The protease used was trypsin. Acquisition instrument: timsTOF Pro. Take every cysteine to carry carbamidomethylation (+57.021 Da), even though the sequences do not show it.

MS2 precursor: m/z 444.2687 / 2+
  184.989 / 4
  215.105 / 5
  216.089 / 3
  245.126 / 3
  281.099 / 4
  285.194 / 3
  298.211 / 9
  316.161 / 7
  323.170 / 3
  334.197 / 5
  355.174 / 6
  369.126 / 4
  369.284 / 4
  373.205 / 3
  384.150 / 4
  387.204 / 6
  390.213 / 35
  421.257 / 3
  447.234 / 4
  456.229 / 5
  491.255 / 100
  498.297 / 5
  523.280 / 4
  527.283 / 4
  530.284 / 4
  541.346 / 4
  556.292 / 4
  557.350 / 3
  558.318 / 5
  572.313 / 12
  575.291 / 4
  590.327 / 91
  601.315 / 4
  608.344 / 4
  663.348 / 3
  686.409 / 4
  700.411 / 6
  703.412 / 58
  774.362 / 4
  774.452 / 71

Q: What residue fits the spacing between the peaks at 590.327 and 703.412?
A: The gap equals 113.085 and corresponds to leucine or isoleucine (L/I), which has a residue mass of 113.084.

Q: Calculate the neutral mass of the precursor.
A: Applying (m/z − 1.00728) × 2 yields 886.523 Da.

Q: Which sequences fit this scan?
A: LALVTGASR (very high)

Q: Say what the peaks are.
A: 491.255 -> y5, 590.327 -> y6, 774.452 -> y8, 703.412 -> y7, 390.213 -> y4, 572.313 -> y6-H2O, 298.211 -> b3, 316.161 -> y3-NH3, 245.126 -> y2-NH3

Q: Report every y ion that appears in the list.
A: y4, y5, y6, y7 and y8.

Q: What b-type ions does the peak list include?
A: b3.